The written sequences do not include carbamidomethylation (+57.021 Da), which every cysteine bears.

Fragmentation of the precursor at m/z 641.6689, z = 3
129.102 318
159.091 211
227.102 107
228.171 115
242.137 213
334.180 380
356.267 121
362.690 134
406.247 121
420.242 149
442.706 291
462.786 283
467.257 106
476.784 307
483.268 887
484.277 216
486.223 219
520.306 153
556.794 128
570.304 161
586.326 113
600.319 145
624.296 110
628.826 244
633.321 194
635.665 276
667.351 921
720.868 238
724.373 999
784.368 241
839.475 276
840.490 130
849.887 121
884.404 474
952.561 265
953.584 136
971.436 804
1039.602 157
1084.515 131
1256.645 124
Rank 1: KVKPEAWLSCGPSPGPGR (prob. 99%)
PTMs: only the fixed ones; Elemental formula: C85H135N25O24S; Mass error: +0.8 ppm
Matched peaks: y5 = 483.268; y5 2+ = 242.137; y6 = 570.304; y7 = 667.351; y7 2+ = 334.180; y8 = 724.373; y8 2+ = 362.690; y9 = 884.404; y9 2+ = 442.706; y10 = 971.436; y10 2+ = 486.223; y11 = 1084.515; y15 2+ = 784.368; b2 = 228.171; b3 = 356.267; b7 = 839.475; b7 2+ = 420.242; b8 = 952.561; b8 2+ = 476.784; b9 = 1039.602; b9 2+ = 520.306; b10 2+ = 600.319; b11 = 1256.645; b11 2+ = 628.826; b13 2+ = 720.868; parent-H2O 3+ = 635.665; int PE = 227.102; imm(W) = 159.091

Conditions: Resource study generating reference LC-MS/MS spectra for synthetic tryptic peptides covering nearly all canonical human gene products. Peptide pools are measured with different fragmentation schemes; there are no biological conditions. Recorded for this sample: run type: standard. Fragmentation technique: HCD. Material: synthetic peptides.